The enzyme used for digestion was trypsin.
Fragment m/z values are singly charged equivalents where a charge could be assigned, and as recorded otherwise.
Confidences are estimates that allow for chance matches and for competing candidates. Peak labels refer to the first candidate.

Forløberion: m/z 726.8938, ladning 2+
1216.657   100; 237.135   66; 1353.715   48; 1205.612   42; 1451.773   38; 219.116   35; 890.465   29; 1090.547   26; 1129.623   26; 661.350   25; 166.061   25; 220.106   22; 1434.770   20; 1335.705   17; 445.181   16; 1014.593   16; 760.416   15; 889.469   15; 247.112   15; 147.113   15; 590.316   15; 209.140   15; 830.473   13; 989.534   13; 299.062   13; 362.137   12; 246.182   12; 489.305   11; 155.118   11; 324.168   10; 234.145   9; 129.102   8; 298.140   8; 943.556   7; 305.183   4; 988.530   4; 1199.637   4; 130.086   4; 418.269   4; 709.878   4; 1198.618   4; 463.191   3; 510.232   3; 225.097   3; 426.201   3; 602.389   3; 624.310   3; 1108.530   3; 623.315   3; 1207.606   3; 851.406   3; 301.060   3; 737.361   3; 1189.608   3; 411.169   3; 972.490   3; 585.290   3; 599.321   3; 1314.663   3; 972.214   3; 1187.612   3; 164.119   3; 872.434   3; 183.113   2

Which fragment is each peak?
- y1, 147.11
- y2, 246.18
- y5, 489.31
- y6, 602.39
- y8, 830.47
- y9, 943.56
- y10, 1014.59
- y11, 1129.62
- y12, 1216.66
- y13, 1353.72
- b2, 237.14
- b3, 324.17
- b5, 510.23
- b6, 623.32
- b7, 737.36
- b8, 851.41
- b8++, 426.20
- b11, 1108.53
- b12, 1207.61
- y1-H2O, 129.10
- y1-NH3, 130.09
- y12-NH3, 1199.64
- y13-H2O, 1335.71
- b12-H2O, 1189.61
- a2, 209.14
- internal HS, 225.10

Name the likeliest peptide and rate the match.
VHSDALNNLGSVVK
Reliability: very strong, 99%